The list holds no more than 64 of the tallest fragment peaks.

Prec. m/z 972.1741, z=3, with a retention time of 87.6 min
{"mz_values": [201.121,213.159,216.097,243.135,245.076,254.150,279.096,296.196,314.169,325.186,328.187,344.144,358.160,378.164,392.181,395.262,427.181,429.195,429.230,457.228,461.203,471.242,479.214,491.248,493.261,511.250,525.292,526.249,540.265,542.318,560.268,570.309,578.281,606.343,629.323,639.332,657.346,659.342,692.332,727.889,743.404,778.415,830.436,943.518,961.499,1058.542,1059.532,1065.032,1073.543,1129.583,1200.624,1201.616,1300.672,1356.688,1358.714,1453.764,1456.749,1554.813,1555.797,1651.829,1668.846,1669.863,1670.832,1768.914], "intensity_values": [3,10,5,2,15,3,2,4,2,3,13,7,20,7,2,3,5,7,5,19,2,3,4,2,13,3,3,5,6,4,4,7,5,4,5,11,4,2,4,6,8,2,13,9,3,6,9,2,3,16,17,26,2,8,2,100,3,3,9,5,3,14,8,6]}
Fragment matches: y5 493.261 | y6 606.343 | y7 743.404 | y8 830.436 | y9 943.518 | y10 1058.542 | y11 1129.583 | y12 1200.624 | y15 1453.764 | y16 1554.813 | y17 1668.846 | b2 213.159 | b3 328.187 | b4 457.228 | b5 570.309 | b6 657.346 | y2-17 201.121 | y17-17 1651.829 | b6-18 639.332 | b17-17 1768.914 | a4 429.230 | a5 542.318 | internal NT 216.097 | internal EL 243.135 | internal DE 245.076 | internal PGV 254.150 | internal YD 279.096 | internal DVV 314.169 | internal PGVA 325.186 | internal VDE 344.144 | internal DEL 358.160 | internal YDV 378.164 | internal LYD 392.181 | internal SLYD 479.214 | internal LYDV 491.248 | internal PGVAAD 511.250
Assignment: LVDELSLYDVVNTPGVAADLSHISSTAK
Confidence in the match: 99%
Other possibilities: none close
Mods: none
Monoisotopic mass: 2913.4971 Da
Share of listed intensity explained: 70%
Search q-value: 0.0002
Protein: Malate dehydrogenase (SMACR_07106, A0A8S8ZPP0)
Position in protein: 26-53
Taxon: Sordaria macrospora
Cleavage: one end was not made by the enzyme
Order taken from the database: L1-V2, L7-V11, P14-V16, S24-K28

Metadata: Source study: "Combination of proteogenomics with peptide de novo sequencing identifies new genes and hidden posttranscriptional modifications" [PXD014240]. Organism(s): Sordaria macrospora. Sample details: strain: R19027 (wild type); genotype: wild type; genome: PRJNA391581; material: mycelium; time: 7 days; medium: BMM liquid medium; method: trypsin digestion, pH 8. The proteins were cleaved with trypsin.